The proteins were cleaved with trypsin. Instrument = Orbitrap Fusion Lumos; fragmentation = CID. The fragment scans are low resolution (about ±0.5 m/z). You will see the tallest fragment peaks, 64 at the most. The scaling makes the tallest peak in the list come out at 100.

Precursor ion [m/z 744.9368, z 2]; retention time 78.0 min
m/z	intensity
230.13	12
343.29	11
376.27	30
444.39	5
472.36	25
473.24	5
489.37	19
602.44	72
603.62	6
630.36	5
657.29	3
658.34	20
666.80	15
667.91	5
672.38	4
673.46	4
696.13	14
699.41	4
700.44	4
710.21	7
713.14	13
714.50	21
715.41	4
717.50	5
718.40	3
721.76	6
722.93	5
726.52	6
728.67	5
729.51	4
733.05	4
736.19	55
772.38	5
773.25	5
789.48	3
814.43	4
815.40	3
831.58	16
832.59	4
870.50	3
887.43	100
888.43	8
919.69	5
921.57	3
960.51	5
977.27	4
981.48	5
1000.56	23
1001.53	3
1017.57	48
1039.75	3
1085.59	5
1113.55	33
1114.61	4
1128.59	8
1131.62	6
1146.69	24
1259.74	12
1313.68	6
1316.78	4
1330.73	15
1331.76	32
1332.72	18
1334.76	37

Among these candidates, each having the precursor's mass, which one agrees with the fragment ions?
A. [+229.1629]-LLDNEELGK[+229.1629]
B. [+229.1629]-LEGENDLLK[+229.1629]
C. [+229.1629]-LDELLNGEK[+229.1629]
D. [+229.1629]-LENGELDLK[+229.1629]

Pick B, [+229.1629]-LEGENDLLK[+229.1629].

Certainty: confident, 99%
Peaks accounted for:
  343.29 b1
  376.27 y1
  444.39 a2
  472.36 b2 or y2-NH3
  489.37 y2
  602.44 y3
  603.62 y3 13C
  630.36 a4
  658.34 b4
  699.41 y4-H2O
  717.50 y4
  736.19 precursor-H2O++
  772.38 b5
  814.43 y5-NH3
  831.58 y5
  832.59 y5 13C
  870.50 b6-NH3
  887.43 b6
  888.43 b6 13C
  960.51 y6
  1000.56 b7
  1001.53 b7 13C
  1017.57 y7
  1085.59 a8
  1113.55 b8
  1114.61 b8 13C
  1128.59 y8-H2O
  1146.69 y8